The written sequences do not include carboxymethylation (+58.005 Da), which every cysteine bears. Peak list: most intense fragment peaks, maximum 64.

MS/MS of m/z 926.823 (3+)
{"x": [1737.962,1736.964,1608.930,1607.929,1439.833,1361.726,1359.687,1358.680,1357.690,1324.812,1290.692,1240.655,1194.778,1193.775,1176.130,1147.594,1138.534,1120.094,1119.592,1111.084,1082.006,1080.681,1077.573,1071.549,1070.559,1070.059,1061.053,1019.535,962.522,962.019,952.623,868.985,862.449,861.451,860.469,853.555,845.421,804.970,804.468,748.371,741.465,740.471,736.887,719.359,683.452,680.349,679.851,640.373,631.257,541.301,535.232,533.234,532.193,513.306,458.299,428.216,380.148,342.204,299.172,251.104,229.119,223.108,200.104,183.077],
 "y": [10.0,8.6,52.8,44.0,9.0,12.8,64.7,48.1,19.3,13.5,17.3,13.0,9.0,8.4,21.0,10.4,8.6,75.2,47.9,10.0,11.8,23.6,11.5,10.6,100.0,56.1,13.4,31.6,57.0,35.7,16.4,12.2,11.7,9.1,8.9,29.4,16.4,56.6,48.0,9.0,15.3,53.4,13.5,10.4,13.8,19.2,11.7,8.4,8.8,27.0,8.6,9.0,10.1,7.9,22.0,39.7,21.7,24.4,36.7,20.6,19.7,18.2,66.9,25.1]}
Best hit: AQVEIVTDGEEPADMIQVLGPKPTLK - 99%
PTMs: none
Matched intensity: 73%
Bonds covered: 18 of 25
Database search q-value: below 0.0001
Order not fixed by the main ion series: A1-Q2, G9-E10, P12-A13, P21-K22, P23-K26
What each peak is: b2-NH3 (183.077); b2 (200.104); internal VE (229.119); b3 (299.172); internal VEI (342.204); b4 (428.216); y4 (458.299); a5 (513.306); b5 (541.301); b6 (640.373); y6 (683.452); y7 (740.471); y15++ (804.468); y15++ 13C (804.970); y8 (853.555); y16-NH3++ (860.469); y16++ (868.985); y9 (952.623); y18++ (962.019); y18++ 13C (962.522); y19++ (1019.535); y20-H2O++ (1061.053); y20++ (1070.059); y20++ 13C (1070.559); y10 (1080.681); y21-NH3++ (1111.084); y21++ (1119.592); y21++ 13C (1120.094); y22++ (1176.130); y11 (1193.775); y11 13C (1194.778); y23++ (1240.655); y12 (1324.812); y13 (1439.833); y15 (1607.929); y15 13C (1608.930); y16 (1736.964); y16 13C (1737.962)

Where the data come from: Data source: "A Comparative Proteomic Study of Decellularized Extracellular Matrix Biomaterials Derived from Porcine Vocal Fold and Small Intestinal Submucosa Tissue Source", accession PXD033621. Material from Sus scrofa was analysed. Experimental condition: material: vocal fold; treatment: decellularized. Protease: trypsin. The mass spectrometer was Orbitrap Fusion.